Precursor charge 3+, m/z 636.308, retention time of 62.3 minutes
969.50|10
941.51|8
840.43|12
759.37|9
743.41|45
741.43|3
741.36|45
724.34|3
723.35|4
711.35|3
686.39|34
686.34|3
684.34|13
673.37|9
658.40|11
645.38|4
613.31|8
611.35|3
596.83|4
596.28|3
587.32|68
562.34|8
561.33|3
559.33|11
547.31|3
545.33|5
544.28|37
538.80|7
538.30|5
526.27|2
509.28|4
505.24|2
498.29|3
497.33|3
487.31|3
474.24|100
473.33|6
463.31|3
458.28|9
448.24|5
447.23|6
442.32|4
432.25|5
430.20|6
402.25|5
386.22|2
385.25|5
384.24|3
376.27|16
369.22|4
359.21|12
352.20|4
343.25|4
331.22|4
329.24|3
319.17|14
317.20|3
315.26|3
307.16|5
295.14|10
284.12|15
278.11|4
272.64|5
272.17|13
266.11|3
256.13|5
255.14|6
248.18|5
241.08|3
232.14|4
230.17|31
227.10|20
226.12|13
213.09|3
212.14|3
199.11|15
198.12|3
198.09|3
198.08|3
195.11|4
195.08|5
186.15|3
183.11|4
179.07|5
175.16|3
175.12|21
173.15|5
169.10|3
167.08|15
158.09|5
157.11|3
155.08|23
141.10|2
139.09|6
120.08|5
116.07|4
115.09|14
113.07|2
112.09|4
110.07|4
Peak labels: y1+ +R 175.12; y2+ +G 232.14; y3+ +S 319.17; y4+ +Q 447.23; y5+ +P 544.28; y5++ 272.64; b1+ +[TMT6plex]-E 359.21; b2+ +D 474.24; b3+ +L 587.32; b4+ +V 686.39; b5+ +G 743.41; b7+ +PE 969.50; y1-H2O+ 157.11; y1-NH3+ 158.09; y4-NH3+ 430.20; y5-H2O+ 526.27; y6-H3PO4+ 613.31; y6-H3PO4++ 307.16; y7-H3PO4+ 684.34; y8-H3PO4+ 741.36; y9-H3PO4+ 840.43; a1+ 331.22; a3+ 559.33; a4+ 658.40; a7+ 941.51; int GP 155.08; int PQ-CO 198.12; int PE-CO 199.11; int PQ 226.12; int PE 227.10; int GPE-H2O 266.11; int GPE 284.12; Imm-R-NH3 112.09; tag ion 230.17
Possible sequences:
- [TMT6plex]-EDLVGPEVGAS[Phospho]PQSGR	99%
Calculated monoisotopic mass: 1905.9036 Da | Explained intensity: 66% | Bond coverage: 11 of 15 | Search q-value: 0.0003 | Protein's organism: Homo sapiens | Observed mass: 1905.902 Da | Stretches of unproven order: P6-E7, V8-S11

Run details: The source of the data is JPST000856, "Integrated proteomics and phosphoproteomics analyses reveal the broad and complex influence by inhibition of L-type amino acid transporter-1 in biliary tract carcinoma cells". Sample origin: Homo sapiens. Recorded for this sample: strain: HuCCT1; material: biliary tract cancer cells; extract: IMAC phosphopeptide enrichment. Protein digestion was performed with trypsin. Recorded on Q Exactive.